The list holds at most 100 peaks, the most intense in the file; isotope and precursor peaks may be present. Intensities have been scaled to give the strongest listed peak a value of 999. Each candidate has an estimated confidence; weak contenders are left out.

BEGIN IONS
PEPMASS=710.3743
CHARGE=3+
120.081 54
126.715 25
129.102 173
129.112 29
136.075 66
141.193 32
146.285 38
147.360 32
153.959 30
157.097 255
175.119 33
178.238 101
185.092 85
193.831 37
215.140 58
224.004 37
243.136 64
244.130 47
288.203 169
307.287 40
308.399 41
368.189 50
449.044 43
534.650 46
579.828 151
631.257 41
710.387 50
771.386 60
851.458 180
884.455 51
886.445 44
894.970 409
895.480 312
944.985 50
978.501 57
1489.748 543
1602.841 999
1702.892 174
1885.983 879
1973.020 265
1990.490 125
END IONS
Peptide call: GVSPSVLSEDTELLREELR
Conf.: very strong
Competing matches: none
Precursor error: -0.0 ppm; Matched intensity: 78%; Bond coverage: 9 of 18; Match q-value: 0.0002; From protein: Solute carrier family 2, facilitated glucose transporter member 1-like isoform X1 (LOC113508768, A0A7E5X353); Protein positions: 273-291; Species: Trichoplusia ni; Observed mass: 2128.101 Da; Residues whose order the peaks leave open: G1-V2, S8-D10, T11-E17
Matched peaks:
* 175.119 = y1
* 288.203 = y2
* 579.828 = y9²⁺
* 1489.748 = y12
* 1602.841 = y13
* 851.458 = y14²⁺
* 894.970 = y15²⁺
* 1885.983 = y16
* 1973.020 = y17
* 157.097 = b2
* 244.130 = b3
* 978.501 = y17-NH3²⁺
* 129.102 = a2
* 185.092 = int(SP)
* 215.140 = int(EL-CO)
* 243.136 = int(EL)
* 895.480 = y15²⁺ iso1

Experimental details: Organisms in this study: Spodoptera frugiperda and Trichoplusia ni. Protein cleavage by trypsin. Fragment m/z values are singly charged equivalents where a charge could be assigned, and as recorded otherwise.